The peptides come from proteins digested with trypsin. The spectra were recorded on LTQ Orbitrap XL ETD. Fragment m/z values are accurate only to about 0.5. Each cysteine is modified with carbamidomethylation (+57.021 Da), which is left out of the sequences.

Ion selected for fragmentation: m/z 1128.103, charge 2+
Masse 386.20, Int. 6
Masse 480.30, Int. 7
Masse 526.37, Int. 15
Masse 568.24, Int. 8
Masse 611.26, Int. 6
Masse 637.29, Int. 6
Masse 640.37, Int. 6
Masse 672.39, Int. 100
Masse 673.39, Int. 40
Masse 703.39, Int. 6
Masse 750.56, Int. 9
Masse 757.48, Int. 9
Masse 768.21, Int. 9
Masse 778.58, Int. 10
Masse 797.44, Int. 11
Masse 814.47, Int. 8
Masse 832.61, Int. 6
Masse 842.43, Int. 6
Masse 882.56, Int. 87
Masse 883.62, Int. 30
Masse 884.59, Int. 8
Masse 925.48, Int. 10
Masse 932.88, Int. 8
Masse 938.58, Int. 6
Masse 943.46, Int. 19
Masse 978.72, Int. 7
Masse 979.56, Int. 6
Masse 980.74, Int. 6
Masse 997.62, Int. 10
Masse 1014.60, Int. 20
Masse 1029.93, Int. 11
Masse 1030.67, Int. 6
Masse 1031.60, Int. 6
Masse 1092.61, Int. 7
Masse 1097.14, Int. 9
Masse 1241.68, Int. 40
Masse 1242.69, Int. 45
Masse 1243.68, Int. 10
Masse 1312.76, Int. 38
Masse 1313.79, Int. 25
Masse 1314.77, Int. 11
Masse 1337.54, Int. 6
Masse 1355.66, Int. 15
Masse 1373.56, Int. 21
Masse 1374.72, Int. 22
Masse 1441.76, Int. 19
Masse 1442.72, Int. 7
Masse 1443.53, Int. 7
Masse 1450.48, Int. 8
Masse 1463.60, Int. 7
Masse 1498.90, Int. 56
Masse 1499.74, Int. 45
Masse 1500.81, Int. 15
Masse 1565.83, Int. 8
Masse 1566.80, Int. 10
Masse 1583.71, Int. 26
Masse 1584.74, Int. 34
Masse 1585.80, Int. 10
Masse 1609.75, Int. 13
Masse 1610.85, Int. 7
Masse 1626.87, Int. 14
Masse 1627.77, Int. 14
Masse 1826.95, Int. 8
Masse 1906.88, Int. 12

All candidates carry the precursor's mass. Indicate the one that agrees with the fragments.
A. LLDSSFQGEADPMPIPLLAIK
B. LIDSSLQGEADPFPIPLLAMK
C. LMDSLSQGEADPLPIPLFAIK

Answer: B (LIDSSLQGEADPFPIPLLAMK). A count of matched b and y ions gives 4 for A, 16 for B and 1 for C.

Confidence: 0.98
What each peak is: 672.39 = y6 | 882.56 = y8 | 1241.68 = y11 | 1312.76 = y12 | 1441.76 = y13 | 1498.90 = y14 | 1626.87 = y15 | 1826.95 = y17 | 757.48 = b7 | 814.47 = b8 | 943.46 = b9 | 1014.60 = b10 | 1373.56 = b13 | 1583.71 = b15 | 1906.88 = b18 | 1609.75 = y15-NH3 | 611.26 = b6-H2O | 797.44 = b8-NH3 | 925.48 = b9-H2O | 1355.66 = b13-H2O | 1565.83 = b15-H2O | 1566.80 = b15-NH3 | 673.39 = y6 isotope | 883.62 = y8 isotope | 1313.79 = y12 isotope | 1374.72 = b13 isotope | 1499.74 = y14 isotope | 1610.85 = y15-NH3 isotope | 1627.77 = y15 isotope